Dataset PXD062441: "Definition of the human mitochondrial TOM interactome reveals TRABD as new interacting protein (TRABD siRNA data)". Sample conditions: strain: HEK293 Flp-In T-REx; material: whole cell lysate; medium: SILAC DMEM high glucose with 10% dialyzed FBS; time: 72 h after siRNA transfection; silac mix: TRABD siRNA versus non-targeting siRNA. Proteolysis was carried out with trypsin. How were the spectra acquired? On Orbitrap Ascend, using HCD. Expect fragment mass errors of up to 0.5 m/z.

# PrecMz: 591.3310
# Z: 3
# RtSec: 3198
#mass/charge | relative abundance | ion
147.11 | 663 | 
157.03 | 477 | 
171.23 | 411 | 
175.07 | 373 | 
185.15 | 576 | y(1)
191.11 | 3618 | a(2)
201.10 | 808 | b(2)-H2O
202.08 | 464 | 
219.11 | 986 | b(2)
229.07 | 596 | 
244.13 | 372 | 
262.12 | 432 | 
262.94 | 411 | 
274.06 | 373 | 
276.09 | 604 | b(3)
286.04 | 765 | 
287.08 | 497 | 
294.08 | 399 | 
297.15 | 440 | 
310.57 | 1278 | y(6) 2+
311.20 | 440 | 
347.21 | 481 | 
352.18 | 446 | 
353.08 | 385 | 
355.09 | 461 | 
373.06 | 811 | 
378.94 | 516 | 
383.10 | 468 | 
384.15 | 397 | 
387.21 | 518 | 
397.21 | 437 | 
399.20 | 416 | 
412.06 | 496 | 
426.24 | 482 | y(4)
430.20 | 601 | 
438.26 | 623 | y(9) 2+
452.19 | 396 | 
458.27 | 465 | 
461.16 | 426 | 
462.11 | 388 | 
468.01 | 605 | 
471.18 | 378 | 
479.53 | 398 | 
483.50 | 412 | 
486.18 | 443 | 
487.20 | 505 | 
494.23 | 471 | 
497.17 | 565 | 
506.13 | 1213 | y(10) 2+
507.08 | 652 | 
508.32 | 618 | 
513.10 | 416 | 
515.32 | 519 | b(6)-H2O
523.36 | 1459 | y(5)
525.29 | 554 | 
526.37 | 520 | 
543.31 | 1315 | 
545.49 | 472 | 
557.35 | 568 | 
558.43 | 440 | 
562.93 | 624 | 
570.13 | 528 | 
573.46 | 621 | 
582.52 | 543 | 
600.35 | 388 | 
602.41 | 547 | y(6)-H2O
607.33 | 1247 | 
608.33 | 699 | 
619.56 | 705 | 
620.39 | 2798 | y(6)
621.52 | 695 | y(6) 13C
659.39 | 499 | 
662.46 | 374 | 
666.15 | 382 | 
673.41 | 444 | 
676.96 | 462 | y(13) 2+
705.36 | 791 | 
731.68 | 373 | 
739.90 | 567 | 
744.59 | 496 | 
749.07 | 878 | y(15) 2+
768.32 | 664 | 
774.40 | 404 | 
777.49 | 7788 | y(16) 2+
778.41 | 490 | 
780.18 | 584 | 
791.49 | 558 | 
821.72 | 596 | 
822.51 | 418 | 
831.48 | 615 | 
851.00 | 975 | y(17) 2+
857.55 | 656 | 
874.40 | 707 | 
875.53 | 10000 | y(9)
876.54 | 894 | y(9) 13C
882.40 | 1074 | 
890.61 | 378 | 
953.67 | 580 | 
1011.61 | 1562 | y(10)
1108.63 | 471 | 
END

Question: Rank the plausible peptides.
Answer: AFGSGIDIK(+8)PGTPPIAGR(+10) (prob. 99%)

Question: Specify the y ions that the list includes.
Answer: y1, y4, y5, y6, y9, y10, y13, y15, y16 and y17.

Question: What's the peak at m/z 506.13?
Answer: That peak, m/z 506.13, is y(10) 2+: the last 10 residues (KPGTPPIAGR), charge 2+.